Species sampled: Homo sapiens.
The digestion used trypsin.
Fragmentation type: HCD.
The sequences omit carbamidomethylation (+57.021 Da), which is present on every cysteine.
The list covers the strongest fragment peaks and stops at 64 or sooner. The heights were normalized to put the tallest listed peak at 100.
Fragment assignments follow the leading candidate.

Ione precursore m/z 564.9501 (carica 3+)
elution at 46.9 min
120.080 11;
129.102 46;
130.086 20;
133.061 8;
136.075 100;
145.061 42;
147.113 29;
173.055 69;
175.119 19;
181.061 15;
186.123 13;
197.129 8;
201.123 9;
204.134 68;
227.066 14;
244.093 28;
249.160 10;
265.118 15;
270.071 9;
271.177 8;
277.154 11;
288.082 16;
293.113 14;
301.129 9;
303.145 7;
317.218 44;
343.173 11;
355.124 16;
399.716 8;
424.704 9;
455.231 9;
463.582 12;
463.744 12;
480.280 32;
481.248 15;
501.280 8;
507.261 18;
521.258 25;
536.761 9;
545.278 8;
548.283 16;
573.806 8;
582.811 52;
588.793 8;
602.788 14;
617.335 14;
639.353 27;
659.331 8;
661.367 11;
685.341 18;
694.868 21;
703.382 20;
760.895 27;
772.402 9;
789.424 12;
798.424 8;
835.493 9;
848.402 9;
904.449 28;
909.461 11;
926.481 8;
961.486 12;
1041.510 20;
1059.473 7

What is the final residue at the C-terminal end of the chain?
Lysine, symbol K.

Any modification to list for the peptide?
Yes. Present: carbamylation on the N-terminus.

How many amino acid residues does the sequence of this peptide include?
Peptide length = 13 residues.

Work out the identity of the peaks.
* 147.113 = y1 +K
* 204.134 = y2 +G
* 317.218 = y3 +L
* 480.280 = y4 +Y
* 617.335 = y5 +H
* 501.280 = y8^2 +RID
* 582.811 = y9^2 +Y
* 639.353 = y10^2 +I
* 703.382 = y11^2 +Q
* 760.895 = y12^2 +D
* 173.055 = b1 +[+43.0058]-E
* 288.082 = b2 +D
* 129.102 = y1-18
* 130.086 = y1-17
* 186.123 = y2-18
* 573.806 = y9-18^2
* 694.868 = y11-17^2
* 270.071 = b2-18
* 1059.473 = b8-17
* 145.061 = a1
* 244.093 = internal-DQ
* 249.160 = internal-IY-28
* 277.154 = internal-IY
* 301.129 = internal-HY
* 548.283 = internal-YRID
* 136.075 = imm Y

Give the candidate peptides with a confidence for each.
{"[+43.0058]-EDQIYRIDHYLGK": "high"}

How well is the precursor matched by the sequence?
Theoretical m/z = 564.9495, thus error = +1.0 ppm.